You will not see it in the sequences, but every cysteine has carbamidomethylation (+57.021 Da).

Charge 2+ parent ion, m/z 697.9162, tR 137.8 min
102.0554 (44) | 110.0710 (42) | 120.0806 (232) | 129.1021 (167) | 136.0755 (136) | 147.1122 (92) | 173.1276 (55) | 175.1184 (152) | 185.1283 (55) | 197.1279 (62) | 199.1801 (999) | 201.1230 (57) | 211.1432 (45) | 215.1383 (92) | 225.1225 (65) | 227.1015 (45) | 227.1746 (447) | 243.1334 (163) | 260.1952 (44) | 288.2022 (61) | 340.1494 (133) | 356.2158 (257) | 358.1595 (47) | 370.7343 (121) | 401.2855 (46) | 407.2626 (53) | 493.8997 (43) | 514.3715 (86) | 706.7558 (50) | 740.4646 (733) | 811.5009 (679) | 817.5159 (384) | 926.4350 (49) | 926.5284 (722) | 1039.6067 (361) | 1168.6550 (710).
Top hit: LIELDAPEIIIR (confidence 0.99)
Mods: none | Elemental formula: C64H111N15O19 | Monoisotopic mass: 1393.8181 Da | Share of listed intensity explained: 79%
Peak annotations:
102.0554  Imm-E
175.1184  y1
199.1801  a2
215.1383  internal IE-CO
225.1225  internal IE-H2O
227.1015  internal PE
227.1746  b2
243.1334  internal IE
288.2022  y2
340.1494  internal ELD-H2O
356.2158  b3
358.1595  internal ELD
370.7343  y6++
401.2855  y3
514.3715  y4
740.4646  y6
811.5009  y7
926.5284  y8
1039.6067  y9
1168.6550  y10

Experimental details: The specimen is from Nautilia sp. PV-1. Digestion protease: trypsin. Instrument: Q Exactive HF.